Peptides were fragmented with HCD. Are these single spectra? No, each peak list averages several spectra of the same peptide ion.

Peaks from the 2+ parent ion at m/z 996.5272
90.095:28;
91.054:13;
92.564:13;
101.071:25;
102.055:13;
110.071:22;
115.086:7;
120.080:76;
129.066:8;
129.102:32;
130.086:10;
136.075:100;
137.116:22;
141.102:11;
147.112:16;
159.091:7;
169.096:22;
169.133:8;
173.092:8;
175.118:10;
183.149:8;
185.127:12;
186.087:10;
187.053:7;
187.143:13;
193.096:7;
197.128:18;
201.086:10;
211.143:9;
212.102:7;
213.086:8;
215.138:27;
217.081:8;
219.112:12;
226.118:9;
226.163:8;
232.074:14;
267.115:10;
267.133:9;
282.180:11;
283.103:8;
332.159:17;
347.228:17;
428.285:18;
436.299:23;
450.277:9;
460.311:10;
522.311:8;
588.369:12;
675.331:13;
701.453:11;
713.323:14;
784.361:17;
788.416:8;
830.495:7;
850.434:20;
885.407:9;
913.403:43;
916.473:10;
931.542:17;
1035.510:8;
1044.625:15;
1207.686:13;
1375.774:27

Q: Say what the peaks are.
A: 147.11 y1; 347.23 y3; 460.31 y4; 588.37 y5; 701.45 y6; 830.50 y7; 931.54 y8; 1044.63 y9; 1207.69 y10; 1375.77 y12; 215.14 b2; 129.10 y1-H2O; 130.09 y1-NH3; 197.13 b2-H2O; 187.14 a2; 332.16 int(PAY); 675.33 int(PAYLTE); 101.07 imm. Q; 102.06 imm. E; 136.08 imm. Y

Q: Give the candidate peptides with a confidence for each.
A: LTCQGNPAYLTEIQISIK, probability 99%